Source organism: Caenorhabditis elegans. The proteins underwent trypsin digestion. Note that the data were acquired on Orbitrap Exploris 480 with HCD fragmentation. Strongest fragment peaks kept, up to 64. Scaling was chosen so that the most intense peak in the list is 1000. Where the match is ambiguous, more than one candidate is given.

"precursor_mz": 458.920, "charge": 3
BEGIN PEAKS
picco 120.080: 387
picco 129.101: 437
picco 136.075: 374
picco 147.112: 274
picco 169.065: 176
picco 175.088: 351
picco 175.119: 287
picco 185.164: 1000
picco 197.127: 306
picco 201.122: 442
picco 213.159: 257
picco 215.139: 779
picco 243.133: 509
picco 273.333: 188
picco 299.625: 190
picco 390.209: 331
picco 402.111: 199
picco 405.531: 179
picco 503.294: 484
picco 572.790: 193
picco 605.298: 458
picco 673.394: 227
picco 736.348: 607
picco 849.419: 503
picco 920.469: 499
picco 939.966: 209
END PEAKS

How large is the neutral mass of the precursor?
Subtract 1.00728 from the m/z and multiply the result by 3: 1373.738 Da.

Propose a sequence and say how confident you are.
- VIELALMHSSFK (99%)

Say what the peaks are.
y1 = 147.11, y5 = 605.30, y6 = 736.35, y7 = 849.42, y8 = 920.47, b2 = 213.16, y1-H2O = 129.10, y10-H2O++ = 572.79, a2 = 185.16, internal IE-CO = 215.14, internal IE = 243.13, imm. F = 120.08

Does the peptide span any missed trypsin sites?
No, none.

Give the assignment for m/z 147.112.
The identity of the m/z 147.112 peak is y1: the last residue (K), charge 1+.

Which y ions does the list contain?
y1, y5, y6, y7 and y8.